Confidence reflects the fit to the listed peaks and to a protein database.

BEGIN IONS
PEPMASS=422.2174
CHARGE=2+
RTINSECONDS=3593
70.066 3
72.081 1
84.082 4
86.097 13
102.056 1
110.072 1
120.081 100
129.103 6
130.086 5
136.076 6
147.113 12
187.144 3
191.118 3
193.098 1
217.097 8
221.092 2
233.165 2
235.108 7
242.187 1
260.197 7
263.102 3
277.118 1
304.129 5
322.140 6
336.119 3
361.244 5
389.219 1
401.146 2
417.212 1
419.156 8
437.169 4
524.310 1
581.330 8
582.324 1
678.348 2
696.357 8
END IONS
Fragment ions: 120.081 [immonium F], 86.097 [immonium L/I], 147.113 [y1], 696.357 [y6], 581.330 [y5], 260.197 [y2], 235.108 [a2], 136.076 [immonium Y], 322.140 [GYT internal], 129.103 [y1-H2O], 304.129 [GYT-H2O internal], 361.244 [y3], 130.086 [y1-NH3], 437.169 [DGYT internal], 84.082 [immonium K-NH3], 336.119 [DGY internal], 263.102 [b2], 221.092 [GY internal], 678.348 [y6-H2O], 524.310 [y4], 242.187 [y2-H2O], 193.098 [GY-CO internal]
Assignment: FDGYTIK
Certainty: high
Calculated monoisotopic mass: 842.4174 Da | Mass error: +3.3 ppm | Share of listed intensity explained: 85% | Precursor neutral mass: 842.420 Da | Order not shown by the fragments: none

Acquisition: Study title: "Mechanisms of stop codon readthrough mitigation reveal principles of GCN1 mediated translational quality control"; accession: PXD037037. Organisms in this study: Caenorhabditis elegans and Homo sapiens. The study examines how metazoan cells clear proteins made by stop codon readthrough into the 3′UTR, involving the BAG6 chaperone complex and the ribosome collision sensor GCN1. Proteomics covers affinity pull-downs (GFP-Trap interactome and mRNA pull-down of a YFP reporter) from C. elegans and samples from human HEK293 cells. The protease used was trypsin. Fragmentation by HCD; spectra measured on Q Exactive HF.